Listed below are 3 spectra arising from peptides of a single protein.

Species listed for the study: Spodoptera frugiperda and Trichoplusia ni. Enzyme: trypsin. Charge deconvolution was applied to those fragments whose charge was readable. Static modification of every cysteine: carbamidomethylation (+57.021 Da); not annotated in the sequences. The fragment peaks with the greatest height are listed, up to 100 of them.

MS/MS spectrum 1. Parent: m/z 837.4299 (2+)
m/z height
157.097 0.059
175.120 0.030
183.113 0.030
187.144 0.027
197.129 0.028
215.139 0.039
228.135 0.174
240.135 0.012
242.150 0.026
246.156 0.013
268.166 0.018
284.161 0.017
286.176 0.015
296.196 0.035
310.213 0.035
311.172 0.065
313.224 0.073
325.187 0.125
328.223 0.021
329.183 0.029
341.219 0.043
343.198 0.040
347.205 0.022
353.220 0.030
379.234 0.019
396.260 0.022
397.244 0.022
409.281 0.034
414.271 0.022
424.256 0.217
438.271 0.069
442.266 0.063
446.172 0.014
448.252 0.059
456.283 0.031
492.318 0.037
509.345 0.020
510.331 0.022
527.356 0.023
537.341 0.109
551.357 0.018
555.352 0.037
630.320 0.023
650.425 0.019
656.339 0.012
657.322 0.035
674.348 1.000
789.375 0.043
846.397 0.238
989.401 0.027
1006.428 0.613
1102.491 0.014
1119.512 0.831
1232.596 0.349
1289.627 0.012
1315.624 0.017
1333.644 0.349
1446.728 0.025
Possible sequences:
1) VGALTILCGDPETTAR - 99%
Peak labels:
175.120 y1
246.156 y2
347.205 y3
448.252 y4
674.348 y6
789.375 y7
846.397 y8
1006.428 y9
1119.512 y10
1232.596 y11
1333.644 y12
1446.728 y13
157.097 b2
228.135 b3
341.219 b4
442.266 b5
555.352 b6
656.339 y6-H2O
657.322 y6-NH3
989.401 y9-NH3
1102.491 y10-NH3
1315.624 y12-H2O
424.256 b5-H2O
537.341 b6-H2O
650.425 b7-H2O
313.224 a4
414.271 a5
527.356 a6
187.144 internal LT-CO
197.129 internal LT-H2O
215.139 internal LT
242.150 internal GAL
268.166 internal ALT-H2O
286.176 internal ALT
310.213 internal LTI-H2O
328.223 internal LTI
343.198 internal GALT
446.172 internal LCGD

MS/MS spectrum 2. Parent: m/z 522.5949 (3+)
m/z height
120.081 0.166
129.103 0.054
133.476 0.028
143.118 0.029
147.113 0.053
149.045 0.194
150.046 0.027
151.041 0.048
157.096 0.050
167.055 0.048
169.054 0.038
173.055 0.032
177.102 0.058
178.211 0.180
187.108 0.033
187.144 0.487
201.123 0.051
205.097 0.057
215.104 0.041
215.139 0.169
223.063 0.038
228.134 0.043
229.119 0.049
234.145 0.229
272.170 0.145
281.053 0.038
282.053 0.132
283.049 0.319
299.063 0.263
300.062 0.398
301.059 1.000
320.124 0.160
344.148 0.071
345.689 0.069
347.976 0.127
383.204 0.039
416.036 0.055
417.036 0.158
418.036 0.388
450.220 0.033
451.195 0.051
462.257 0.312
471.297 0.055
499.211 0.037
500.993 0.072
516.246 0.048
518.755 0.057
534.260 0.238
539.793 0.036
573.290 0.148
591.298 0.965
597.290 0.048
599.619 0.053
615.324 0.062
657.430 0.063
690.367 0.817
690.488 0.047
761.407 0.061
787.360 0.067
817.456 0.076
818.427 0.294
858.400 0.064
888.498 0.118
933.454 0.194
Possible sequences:
1) TLGFDVDGAVEDLSK - 99%
Peak labels:
147.113 y1
234.145 y2
462.257 y4
591.298 y5
690.367 y6
345.689 y6++
761.407 y7
818.427 y8
933.454 y9
215.139 b2
534.260 b5
129.103 y1-H2O
573.290 y5-H2O
516.246 b5-H2O
787.360 b8-H2O
858.400 b9-H2O
187.144 a2
173.055 internal DG
177.102 internal GF-CO
187.108 internal DV-CO
201.123 internal LS
205.097 internal GF
215.104 internal DV
228.134 internal GAV
229.119 internal VE
320.124 internal GFD
344.148 internal VED
120.081 imm(F)

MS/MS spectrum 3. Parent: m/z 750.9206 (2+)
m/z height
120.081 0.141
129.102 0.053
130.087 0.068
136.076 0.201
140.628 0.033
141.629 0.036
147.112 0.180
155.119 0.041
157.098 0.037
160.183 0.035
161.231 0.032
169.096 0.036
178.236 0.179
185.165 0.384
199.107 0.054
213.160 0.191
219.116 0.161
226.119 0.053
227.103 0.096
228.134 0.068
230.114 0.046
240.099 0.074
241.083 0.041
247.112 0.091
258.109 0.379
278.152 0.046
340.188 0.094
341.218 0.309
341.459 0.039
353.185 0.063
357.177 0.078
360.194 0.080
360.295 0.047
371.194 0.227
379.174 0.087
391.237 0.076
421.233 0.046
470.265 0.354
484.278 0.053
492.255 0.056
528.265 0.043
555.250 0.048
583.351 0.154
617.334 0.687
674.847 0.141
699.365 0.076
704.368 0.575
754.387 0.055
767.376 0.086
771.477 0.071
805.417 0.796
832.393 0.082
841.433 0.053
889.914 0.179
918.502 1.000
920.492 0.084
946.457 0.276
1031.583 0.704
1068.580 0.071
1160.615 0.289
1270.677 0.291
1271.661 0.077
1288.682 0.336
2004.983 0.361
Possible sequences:
1) IVQEILTSPELMK - 99%
Peak labels:
147.112 y1
278.152 y2
391.237 y3
617.334 y5
704.368 y6
805.417 y7
918.502 y8
1031.583 y9
1160.615 y10
1288.682 y11
213.160 b2
341.218 b3
470.265 b4
583.351 b5
129.102 y1-H2O
130.087 y1-NH3
1270.677 y11-H2O
1271.661 y11-NH3
185.165 a2
199.107 internal PE-CO
227.103 internal PE
228.134 internal VQ
230.114 internal QE-CO
240.099 internal QE-H2O
258.109 internal QE
340.188 internal PEL
353.185 internal QEI-H2O
357.177 internal VQE
371.194 internal QEI
484.278 internal QEIL

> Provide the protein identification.
Aspartate aminotransferase (LOC113493187, A0A7E5VEX4, Trichoplusia ni).

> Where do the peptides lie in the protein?
TLGFDVDGAVEDLSK (185-199), VGALTILCGDPETTAR (287-302), IVQEILTSPELMK (325-337).

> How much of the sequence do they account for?
44 of the 429 residues, or 10%.